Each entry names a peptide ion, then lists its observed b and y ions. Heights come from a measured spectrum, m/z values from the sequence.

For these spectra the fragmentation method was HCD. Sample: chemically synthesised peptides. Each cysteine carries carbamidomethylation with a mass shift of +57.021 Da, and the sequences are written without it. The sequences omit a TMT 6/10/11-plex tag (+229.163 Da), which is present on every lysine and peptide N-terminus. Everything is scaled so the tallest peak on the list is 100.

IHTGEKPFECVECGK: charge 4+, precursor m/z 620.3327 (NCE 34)
(240.66,3) "b2^2"
(291.18,4) "b3^2"
(297.17,15) "y3^2"
(319.69,3) "b4^2"
(343.25,9) "b1"
(361.69,1) "y4^2"
(375.57,15) "b6^3"
(376.28,16) "y1"
(384.22,8) "b5^2"
(407.92,7) "b7^3"
(433.30,76) "y2"
(456.94,12) "b8^3"
(480.31,11) "b2"
(499.95,37) "b9^3"
(553.30,55) "b10^3"
(562.85,100) "b6^2"
(581.36,2) "b3"
(586.32,6) "b11^3"
(593.33,87) "y3"
(611.37,1) "b7^2"
(629.33,11) "b12^3"
(684.91,12) "b8^2"
(722.37,59) "y4"
(749.43,32) "b9^2"
(767.42,4) "b5"
(821.44,10) "y5"
(829.44,32) "b10^2"
(878.98,12) "b11^2"
(943.50,11) "b12^2"
(949.48,1) "y12^2"
(981.47,2) "y6"

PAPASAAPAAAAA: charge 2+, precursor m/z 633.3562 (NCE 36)
(161.09,6) "y2"
(303.17,1) "y4"
(471.26,5) "y6"
(653.38,7) "b5"
(724.42,30) "b6"
(795.46,100) "b7"
(963.55,3) "b9"
(1034.58,3) "b10"

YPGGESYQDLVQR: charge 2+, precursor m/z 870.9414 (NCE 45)
(175.12,100) "y1"
(303.18,24) "y2"
(393.23,79) "b1"
(402.25,16) "y3"
(490.29,4) "b2"
(515.33,93) "y4"
(547.31,11) "b3"
(604.33,15) "b4"
(630.36,9) "y5"
(733.37,34) "b5"
(758.42,4) "y6"
(820.40,27) "b6"
(921.48,5) "y7"
(983.47,5) "b7"
(1008.51,9) "y8"
(1137.55,2) "y9"
(1194.57,2) "y10"
(1226.55,6) "b9"
(1251.60,5) "y11"
(1348.65,7) "y12"

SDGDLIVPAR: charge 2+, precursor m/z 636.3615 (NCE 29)
(175.12,34) "y1"
(317.20,8) "b1"
(343.21,25) "y3"
(432.23,47) "b2"
(442.28,13) "y4"
(555.36,7) "y5"
(604.28,100) "b4"
(668.45,96) "y6"
(717.36,19) "b5"
(830.45,36) "b6"
(840.49,43) "y8"
(929.51,63) "b7"
(955.52,9) "y9"
(1097.60,22) "b9"

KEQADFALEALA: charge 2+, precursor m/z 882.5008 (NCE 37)
(203.14,4) "y2"
(516.30,27) "y5"
(587.43,3) "b1"
(589.33,58) "b6^2"
(624.85,100) "b7^2"
(681.40,31) "b8^2"
(716.47,2) "b2"
(745.92,29) "b9^2"
(781.43,6) "b10^2"
(844.53,2) "b3"
(1030.59,6) "b5"
(1177.66,3) "b6"
(1248.70,3) "b7"

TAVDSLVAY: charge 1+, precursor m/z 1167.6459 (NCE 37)
(331.22,24) "b1"
(402.26,42) "b2"
(501.32,21) "b3"
(616.35,100) "b4"
(703.38,74) "b5"
(816.47,30) "b6"
(915.53,10) "b7"
(986.57,2) "b8"

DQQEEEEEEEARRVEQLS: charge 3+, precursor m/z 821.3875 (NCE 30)
(106.05,10) "y1"
(219.13,20) "y2"
(345.20,85) "b1"
(347.19,6) "y3"
(444.26,6) "y7^2"
(473.26,27) "b2"
(479.78,100) "y8^2"
(544.30,58) "y9^2"
(601.31,38) "b3"
(608.82,81) "y10^2"
(673.34,78) "y11^2"
(730.36,53) "b4"
(731.40,21) "y6"
(737.86,53) "y12^2"
(802.38,48) "y13^2"
(859.40,47) "b5"
(866.38,13) "b12^2"
(866.90,38) "y14^2"
(931.42,6) "y15^2"
(944.43,3) "b13^2"
(958.54,4) "y8"
(988.44,33) "b6"
(995.45,6) "y16^2"
(1058.48,4) "b15^2"
(1059.48,38) "y17^2"
(1117.48,37) "b7"
(1246.53,15) "b8"
(1375.57,8) "b9"
(1504.61,5) "b10"

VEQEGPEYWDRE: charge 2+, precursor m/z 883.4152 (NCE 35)
(148.06,1) "y1"
(304.16,100) "y2"
(329.24,51) "b1"
(419.19,8) "y3"
(458.28,49) "b2"
(586.34,28) "b3"
(605.27,10) "y4"
(715.38,52) "b4"
(768.33,35) "y5"
(772.40,38) "b5"
(809.89,16) "b11^2"
(869.46,1) "b6"
(897.37,2) "y6"
(994.43,10) "y7"
(998.50,42) "b7"
(1051.45,46) "y8"
(1161.56,19) "b8"
(1180.49,9) "y9"
(1308.55,14) "y10"
(1347.64,3) "b9"
(1437.59,17) "y11"
(1462.67,11) "b10"

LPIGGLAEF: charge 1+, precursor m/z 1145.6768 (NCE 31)
(295.13,3) "y2"
(343.25,100) "b1"
(366.17,2) "y3"
(440.31,15) "b2"
(479.25,1) "y4"
(553.39,39) "b3"
(593.29,4) "y6"
(610.41,19) "b4"
(667.43,30) "b5"
(706.38,2) "y7"
(780.52,48) "b6"
(803.43,76) "y8"
(851.56,37) "b7"
(980.60,46) "b8"